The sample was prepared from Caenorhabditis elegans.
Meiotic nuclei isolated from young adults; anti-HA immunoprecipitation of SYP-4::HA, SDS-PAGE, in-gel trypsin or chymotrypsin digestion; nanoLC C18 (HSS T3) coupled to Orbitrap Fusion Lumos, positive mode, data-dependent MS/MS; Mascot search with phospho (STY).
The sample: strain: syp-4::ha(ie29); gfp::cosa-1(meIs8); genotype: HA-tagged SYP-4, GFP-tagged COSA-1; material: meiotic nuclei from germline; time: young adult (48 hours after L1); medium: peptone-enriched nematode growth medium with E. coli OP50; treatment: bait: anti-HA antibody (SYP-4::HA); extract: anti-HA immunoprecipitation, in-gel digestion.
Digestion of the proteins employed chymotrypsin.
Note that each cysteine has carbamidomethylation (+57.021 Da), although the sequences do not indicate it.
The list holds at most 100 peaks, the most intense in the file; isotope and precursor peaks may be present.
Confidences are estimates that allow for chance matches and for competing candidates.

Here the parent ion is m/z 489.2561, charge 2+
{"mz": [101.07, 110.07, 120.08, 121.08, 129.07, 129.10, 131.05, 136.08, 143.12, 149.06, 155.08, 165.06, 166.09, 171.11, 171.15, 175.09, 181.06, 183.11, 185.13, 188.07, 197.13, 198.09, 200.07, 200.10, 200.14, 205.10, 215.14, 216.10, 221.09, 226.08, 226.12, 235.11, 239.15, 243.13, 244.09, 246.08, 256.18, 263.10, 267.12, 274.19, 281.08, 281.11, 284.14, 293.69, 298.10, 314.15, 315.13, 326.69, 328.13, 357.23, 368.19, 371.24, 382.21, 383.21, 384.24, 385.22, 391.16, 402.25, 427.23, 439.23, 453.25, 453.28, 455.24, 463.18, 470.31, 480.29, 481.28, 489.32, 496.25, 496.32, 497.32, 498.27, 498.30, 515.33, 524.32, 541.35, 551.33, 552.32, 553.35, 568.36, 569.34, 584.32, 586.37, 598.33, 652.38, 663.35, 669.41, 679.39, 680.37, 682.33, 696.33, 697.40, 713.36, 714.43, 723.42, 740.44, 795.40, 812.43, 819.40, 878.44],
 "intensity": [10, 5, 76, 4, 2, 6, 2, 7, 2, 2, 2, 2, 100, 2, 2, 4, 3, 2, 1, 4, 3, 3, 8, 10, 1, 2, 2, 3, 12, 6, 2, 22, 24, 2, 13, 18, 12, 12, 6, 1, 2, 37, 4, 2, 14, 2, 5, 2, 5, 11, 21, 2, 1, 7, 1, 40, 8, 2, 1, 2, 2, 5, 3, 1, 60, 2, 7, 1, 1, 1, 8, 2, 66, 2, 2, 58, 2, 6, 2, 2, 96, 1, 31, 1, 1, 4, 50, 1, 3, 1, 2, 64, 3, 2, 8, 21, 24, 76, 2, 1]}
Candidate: VREIAQDF
Confidence: near certain
Not ruled out: none close
PTMs: none | Elemental formula: C43H68N12O14 | Precursor error: -0.2 ppm | Explained intensity: 76% | Stretches of unproven order: none
Assignments:
166.09	y1 +F
281.11	y2 +D
878.44	y7
256.18	b2 +VR
385.22	b3 +E
498.30	b4 +I
569.34	b5 +A
697.40	b6 +Q
812.43	b7 +D
263.10	y2-H2O
391.16	y3-H2O
463.18	y4-NH3
239.15	b2-NH3
368.19	b3-NH3
480.29	b4-H2O
481.28	b4-NH3
551.33	b5-H2O
552.32	b5-NH3
679.39	b6-H2O
680.37	b6-NH3
795.40	b7-NH3
357.23	a3
470.31	a4
541.35	a5
669.41	a6
185.13	internal IA
200.10	internal AQ
215.14	internal EI-CO
216.10	internal QD-CO
243.13	internal EI
244.09	internal QD
315.13	internal AQD
101.07	imm. Q
120.08	imm. F
121.08	imm. F isotope